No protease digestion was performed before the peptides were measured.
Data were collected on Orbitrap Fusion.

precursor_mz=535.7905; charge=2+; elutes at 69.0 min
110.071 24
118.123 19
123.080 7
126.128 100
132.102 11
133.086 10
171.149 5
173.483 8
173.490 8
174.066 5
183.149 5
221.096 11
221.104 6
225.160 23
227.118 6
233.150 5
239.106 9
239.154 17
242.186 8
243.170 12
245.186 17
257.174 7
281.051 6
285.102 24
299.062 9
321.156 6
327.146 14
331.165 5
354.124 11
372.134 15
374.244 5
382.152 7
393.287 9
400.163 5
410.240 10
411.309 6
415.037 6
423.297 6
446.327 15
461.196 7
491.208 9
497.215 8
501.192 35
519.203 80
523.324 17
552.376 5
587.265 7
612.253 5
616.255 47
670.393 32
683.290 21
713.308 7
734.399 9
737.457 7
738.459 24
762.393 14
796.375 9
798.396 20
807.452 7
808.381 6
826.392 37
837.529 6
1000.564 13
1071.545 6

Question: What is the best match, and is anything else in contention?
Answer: M[Oxidation]HSFPPLLL (0.98)

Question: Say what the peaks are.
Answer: 110.07 -> imm. H | 132.10 -> y1 | 221.10 -> b2-CH4SO | 245.19 -> y2 | 285.10 -> b2 | 354.12 -> b3-H2O | 372.13 -> b3 | 491.21 -> a4 | 501.19 -> b4-H2O | 519.20 -> b4 | 552.38 -> y5 | 616.26 -> b5 | 713.31 -> b6 | 762.39 -> b7-CH4SO | 798.40 -> a7 | 808.38 -> b7-H2O | 826.39 -> b7

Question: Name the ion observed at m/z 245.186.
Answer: The m/z 245.186 peak is y2, meaning the last 2 residues (LL), charge 1+.

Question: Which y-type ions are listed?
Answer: y1, y2 and y5.

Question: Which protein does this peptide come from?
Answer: Interstitial collagenase (MMP1, P03956), residues 1 to 9.